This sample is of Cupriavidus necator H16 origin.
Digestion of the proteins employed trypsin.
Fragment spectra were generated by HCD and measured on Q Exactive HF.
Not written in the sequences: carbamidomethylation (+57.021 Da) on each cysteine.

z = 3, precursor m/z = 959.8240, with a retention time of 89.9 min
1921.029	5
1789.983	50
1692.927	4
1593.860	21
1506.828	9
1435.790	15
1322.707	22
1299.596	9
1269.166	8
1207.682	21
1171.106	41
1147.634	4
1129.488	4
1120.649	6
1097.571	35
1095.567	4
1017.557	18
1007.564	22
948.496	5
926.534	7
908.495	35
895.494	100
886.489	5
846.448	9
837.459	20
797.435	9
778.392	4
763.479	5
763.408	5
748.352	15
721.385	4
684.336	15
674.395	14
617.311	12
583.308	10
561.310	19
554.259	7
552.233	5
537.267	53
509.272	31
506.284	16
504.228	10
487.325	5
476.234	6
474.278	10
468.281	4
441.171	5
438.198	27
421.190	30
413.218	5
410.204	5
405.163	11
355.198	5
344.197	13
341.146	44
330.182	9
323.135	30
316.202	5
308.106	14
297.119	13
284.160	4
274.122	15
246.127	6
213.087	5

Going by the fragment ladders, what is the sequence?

With m/z 959.8240 and charge 3+, the precursor has a neutral mass of 2876.450 Da.

Series: y; read from: C-terminus; start: water plus a proton (19.018):
y ion 474.278: +455.260 = a gap that this step does not resolve
y ion 561.310: +87.032 = S
y ion 674.395: +113.085 = L/I
y ion 837.459: +163.064 = Y
y ion 908.495: +71.036 = A
y ion 1007.564: +99.069 = V
y ion 1120.649: +113.085 = L/I
y ion 1207.682: +87.033 = S
y ion 1322.707: +115.025 = D
y ion 1435.790: +113.083 = L/I
y ion 1506.828: +71.038 = A
y ion 1593.860: +87.032 = S
y ion 1692.927: +99.067 = V
y ion 1789.983: +97.056 = P
y ion 1921.029: +131.046 = M
Intact peptide (MH+) less the final y ion: 956.43 = a gap that this step does not resolve

b-ion series, N-terminus onward, starting at 1.007 (a proton):
b2 213.087: +212.080 = a gap that may be D + P (this step gives no order)
b3 341.146: +128.059 = Q
b4 438.198: +97.052 = P
b5 537.267: +99.069 = V
b6 684.336: +147.069 = F

Given the precursor mass, the b ion at 684.336 and the y ion at 1921.029 break bonds that are 273.10 apart: a gap that may be C(+57.02) + L/I, or S + W (this step gives no order)

Result: [212.080]QPVF[273.10]MPVSALDSLVAYLS[455.260], incomplete where a mass is shown. Each L may be isoleucine.

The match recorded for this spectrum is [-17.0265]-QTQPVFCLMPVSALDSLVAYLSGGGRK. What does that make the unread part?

212.080 Da is [-17.0265]-QT, whose residues add up to 212.080.
273.10 Da is C[+57.0215]L, whose residues add up to 273.115.
455.260 Da is GGGRK, whose residues add up to 455.260.
Its calculated mass is 2876.456 Da, and the precursor gives 2876.450.

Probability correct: 99%
Peak annotations:
| m/z | ion |
|---|---|
| 213.087 | b2 |
| 246.127 | internal-CL-CO |
| 274.122 | internal-CL |
| 284.160 | internal-PVS |
| 308.106 | internal-FC |
| 323.135 | b3-H2O |
| 341.146 | b3 |
| 344.197 | internal-PVF |
| 355.198 | internal-PVSA |
| 405.163 | internal-CLM |
| 410.204 | a4 |
| 421.190 | internal-FCL |
| 438.198 | b4 |
| 468.281 | internal-PVSAL |
| 474.278 | y5 |
| 504.228 | internal-PVFC |
| 509.272 | a5 |
| 537.267 | b5 |
| 552.233 | internal-FCLM |
| 561.310 | y6 |
| 583.308 | internal-PVSALD |
| 617.311 | internal-PVFCL |
| 674.395 | y7 |
| 684.336 | b6 |
| 748.352 | internal-PVFCLM |
| 797.435 | y16^2 |
| 837.459 | y8 |
| 846.448 | y24^3 |
| 886.489 | y18-H2O^2 |
| 895.494 | y18^2 |
| 908.495 | y9 |
| 1007.564 | y10 |
| 1017.557 | y20^2 |
| 1097.571 | y21^2 |
| 1120.649 | y11 |
| 1171.106 | y22^2 |
| 1207.682 | y12 |
| 1269.166 | y24^2 |
| 1322.707 | y13 |
| 1435.790 | y14 |
| 1506.828 | y15 |
| 1593.860 | y16 |
| 1692.927 | y17 |
| 1789.983 | y18 |
| 1921.029 | y19 |